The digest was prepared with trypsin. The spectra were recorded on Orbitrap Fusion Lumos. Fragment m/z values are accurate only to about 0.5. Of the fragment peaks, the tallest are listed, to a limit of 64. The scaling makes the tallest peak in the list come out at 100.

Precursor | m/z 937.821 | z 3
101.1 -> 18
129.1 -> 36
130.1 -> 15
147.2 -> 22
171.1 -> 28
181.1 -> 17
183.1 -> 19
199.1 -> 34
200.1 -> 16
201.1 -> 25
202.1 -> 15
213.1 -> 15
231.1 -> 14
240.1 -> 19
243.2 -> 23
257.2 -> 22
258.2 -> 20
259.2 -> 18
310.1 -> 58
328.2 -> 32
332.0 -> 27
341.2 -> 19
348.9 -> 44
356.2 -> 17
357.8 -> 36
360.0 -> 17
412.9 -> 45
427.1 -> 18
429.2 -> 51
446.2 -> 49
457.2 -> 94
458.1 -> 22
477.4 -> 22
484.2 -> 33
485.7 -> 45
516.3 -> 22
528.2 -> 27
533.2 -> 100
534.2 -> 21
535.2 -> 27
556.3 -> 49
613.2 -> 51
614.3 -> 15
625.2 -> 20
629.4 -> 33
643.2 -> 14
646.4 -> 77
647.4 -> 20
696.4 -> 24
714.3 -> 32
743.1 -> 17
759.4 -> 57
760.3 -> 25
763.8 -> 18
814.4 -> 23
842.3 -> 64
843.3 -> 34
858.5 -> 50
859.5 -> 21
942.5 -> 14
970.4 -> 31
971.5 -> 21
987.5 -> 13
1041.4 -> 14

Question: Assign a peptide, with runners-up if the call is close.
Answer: RAQQETQQVPTEEVSLEVLLSNGQK 99%

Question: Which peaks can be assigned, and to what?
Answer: 147.2 [y(1)]; 332.0 [y(3)]; 446.2 [y(4)]; 533.2 [y(5)]; 646.4 [y(6)]; 759.4 [y(7)]; 858.5 [y(8)]; 987.5 [y(9)]; 356.2 [b(3)]; 484.2 [b(4)]; 613.2 [b(5)]; 714.3 [b(6)]; 357.8 [b(6)++]; 842.3 [b(7)]; 970.4 [b(8)]; 485.7 [b(8)++]; 535.2 [b(9)++]; 257.2 [y(2)-H2O]; 328.2 [a(3)]; 129.1 [a(1) or y(1)-H2O]; 763.8 [b(13)++ or y(14)-H2O++]; 814.4 [a(7) or y(15)-H2O++]; 534.2 [y(5) M+1]; 614.3 [b(5) M+1]; 647.4 [y(6) M+1]; 760.3 [y(7) M+1]; 843.3 [b(7) M+1]; 859.5 [y(8) M+1]; 971.5 [b(8) M+1]